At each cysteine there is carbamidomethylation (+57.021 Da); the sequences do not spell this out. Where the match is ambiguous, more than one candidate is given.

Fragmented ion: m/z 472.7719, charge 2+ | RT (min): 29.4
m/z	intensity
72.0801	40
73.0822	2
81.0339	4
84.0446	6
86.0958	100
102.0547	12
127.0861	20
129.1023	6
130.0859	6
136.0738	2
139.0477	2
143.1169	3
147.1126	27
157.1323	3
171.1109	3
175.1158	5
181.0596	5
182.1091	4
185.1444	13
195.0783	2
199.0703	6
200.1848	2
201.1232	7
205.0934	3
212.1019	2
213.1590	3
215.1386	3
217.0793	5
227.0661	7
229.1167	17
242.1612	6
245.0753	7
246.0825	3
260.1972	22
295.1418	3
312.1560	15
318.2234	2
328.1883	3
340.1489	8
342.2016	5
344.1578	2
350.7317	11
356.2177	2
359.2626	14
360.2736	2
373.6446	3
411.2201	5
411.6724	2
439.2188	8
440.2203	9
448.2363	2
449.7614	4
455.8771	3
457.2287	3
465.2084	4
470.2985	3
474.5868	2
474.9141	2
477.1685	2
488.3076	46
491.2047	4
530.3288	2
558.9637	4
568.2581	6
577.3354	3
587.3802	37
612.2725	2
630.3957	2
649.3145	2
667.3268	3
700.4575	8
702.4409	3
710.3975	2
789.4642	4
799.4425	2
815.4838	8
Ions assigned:
| m/z | ion |
|---|---|
| 72.0801 | immonium V |
| 73.0822 | immonium V 13C |
| 84.0446 | immonium E-18 |
| 86.0958 | immonium L/I |
| 102.0547 | a1 |
| 129.1023 | y1-18 |
| 130.0859 | y1-17 |
| 147.1126 | y1 |
| 201.1232 | internal DI-28 |
| 213.1590 | internal IV |
| 217.0793 | a2 |
| 227.0661 | b2-18 |
| 229.1167 | internal DI |
| 245.0753 | b2 |
| 260.1972 | y2 |
| 328.1883 | internal DIV |
| 340.1489 | b3-18 |
| 342.2016 | internal IVE |
| 350.7317 | y6^2 |
| 359.2626 | y3 |
| 439.2188 | b4-18 |
| 457.2287 | b4 |
| 470.2985 | y4-18 |
| 488.3076 | y4 |
| 568.2581 | b5-18 |
| 587.3802 | y5 |
| 667.3268 | b6-18 |
| 700.4575 | y6 |
| 815.4838 | y7 |
Interpretation: EDIVEVLK (highly likely)
Chemical formula: C42H73N9O15 | Monoisotopic mass: 943.5226 Da | Error: +7.0 ppm | Explained intensity: 70% | Bonds covered: 7 of 7 | Protein: DNA-directed RNA polymerase subunit beta (rpoB, A0A7L9GI79) | Position in protein: 428-435 | Taxon: Pseudomonas taiwanensis | Measured neutral mass: 943.529 Da | Order not fixed by the main ion series: none

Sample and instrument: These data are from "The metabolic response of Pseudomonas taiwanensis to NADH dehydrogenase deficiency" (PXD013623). The sample is from Pseudomonas taiwanensis. Sample conditions: strain: VLB120; material: cells. Proteins were proteolysed with trypsin. Run on 6550 iFunnel Q-TOF LC/MS.